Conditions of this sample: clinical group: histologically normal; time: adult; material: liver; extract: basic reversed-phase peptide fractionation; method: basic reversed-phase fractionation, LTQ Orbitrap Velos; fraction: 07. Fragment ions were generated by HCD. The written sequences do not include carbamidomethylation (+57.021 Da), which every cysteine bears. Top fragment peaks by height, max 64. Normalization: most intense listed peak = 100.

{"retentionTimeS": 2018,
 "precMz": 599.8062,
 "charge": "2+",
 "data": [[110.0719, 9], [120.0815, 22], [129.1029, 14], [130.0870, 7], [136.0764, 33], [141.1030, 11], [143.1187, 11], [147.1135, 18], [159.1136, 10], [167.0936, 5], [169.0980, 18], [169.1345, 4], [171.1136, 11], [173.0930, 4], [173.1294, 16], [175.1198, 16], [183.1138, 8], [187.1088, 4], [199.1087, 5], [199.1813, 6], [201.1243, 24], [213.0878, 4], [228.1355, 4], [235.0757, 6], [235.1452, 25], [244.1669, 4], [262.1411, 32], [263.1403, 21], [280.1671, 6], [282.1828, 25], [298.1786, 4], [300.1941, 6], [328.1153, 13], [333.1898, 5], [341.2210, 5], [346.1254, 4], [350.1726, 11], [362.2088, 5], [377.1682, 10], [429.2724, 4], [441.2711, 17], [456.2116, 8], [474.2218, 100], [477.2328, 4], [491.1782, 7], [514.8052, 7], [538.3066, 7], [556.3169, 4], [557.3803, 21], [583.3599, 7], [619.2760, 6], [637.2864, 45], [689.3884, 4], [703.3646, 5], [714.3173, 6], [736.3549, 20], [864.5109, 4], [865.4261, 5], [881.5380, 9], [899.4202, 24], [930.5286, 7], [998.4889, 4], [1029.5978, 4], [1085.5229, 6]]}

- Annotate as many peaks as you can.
  147.1135 is y1+ +K | 262.1411 is y2+ +D | 377.1682 is y3+ +D | 474.2218 is y4+ +P | 637.2864 is y5+ +Y | 736.3549 is y6+ +V | 899.4202 is y7+ +Y | 998.4889 is y8+ +V | 1085.5229 is y9+ +S | 201.1243 is b2+ +LS | 300.1941 is b3+ +V | 129.1029 is y1-H2O+ | 130.0870 is y1-NH3+ | 456.2116 is y4-H2O+ | 619.2760 is y5-H2O+ | 183.1138 is b2-H2O+ | 282.1828 is b3-H2O+ | 173.1294 is a2+ | 159.1136 is internal-SV-CO | 169.0980 is internal-SV-H2O | 187.1088 is internal-SV | 213.0878 is internal-PD | 235.1452 is internal-VY-CO | 263.1403 is internal-VY | 328.1153 is internal-PDD | 350.1726 is internal-SVY | 362.2088 is internal-VYV | 491.1782 is internal-YPDD | 136.0764 is immonium Y

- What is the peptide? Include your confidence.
  LSVYVYPDDK, 0.99

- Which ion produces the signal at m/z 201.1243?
  m/z: 201.1243 | Ion: b2+ | Description: the first 2 residues (LS), charge 1+

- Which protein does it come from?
  Delta-1-pyrroline-5-carboxylate dehydrogenase, mitochondrial (ALDH4A1, P30038), residues 453 to 462.

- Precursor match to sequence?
  Calculated m/z: 599.8032; error: +5.1 ppm.